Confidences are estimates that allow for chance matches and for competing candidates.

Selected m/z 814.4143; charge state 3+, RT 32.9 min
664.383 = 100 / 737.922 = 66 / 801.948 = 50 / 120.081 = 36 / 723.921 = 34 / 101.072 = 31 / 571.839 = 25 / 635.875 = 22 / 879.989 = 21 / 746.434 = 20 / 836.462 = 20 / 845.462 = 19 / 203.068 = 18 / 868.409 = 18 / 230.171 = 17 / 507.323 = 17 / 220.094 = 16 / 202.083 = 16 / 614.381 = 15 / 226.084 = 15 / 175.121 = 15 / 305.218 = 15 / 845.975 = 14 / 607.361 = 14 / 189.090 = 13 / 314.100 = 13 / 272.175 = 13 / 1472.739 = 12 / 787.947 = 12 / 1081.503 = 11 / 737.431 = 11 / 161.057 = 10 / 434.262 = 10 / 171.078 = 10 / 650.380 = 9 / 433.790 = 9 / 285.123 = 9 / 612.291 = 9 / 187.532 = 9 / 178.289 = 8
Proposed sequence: [+304.2071]-EK[+304.2071]FEAGGFQSSQSTENS (almost certain)
Modified residues: a TMTpro tag on the N-terminus and a TMTpro tag on K2
Monoisotopic mass: 2440.2003 Da
Matched intensity: 66%
Backbone bonds with an ion: 11 of 16
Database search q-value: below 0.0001
Protein match: Cytochrome c oxidase assembly factor 6 homolog (Coa6, Q8BGD8)
Position in protein: 63-79
Protein's organism: Mus musculus
Precursor neutral mass: 2440.221 Da
Order taken from the database: S11-E15, N16-S17
Peaks accounted for: 664.383 b7^2+; 737.922 b8^2+; 801.948 b9^2+; 120.081 imm(F); 101.072 imm(Q); 571.839 b4^2+; 635.875 b6^2+; 879.989 b11-H2O^2+; 836.462 b10-H2O^2+; 845.462 b10^2+; 203.068 y2-NH3; 507.323 b3^2+; 220.094 y2; 202.083 y2-H2O; 305.218 cleaved tag; 607.361 b5^2+; 189.090 int(ST); 434.262 b1; 171.078 int(ST-H2O); 433.790 b2^2+

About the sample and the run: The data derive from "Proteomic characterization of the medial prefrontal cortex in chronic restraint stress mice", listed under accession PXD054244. This sample is of Mus musculus origin. Digestion was done with trypsin. Note that the instrument was Orbitrap Fusion Lumos.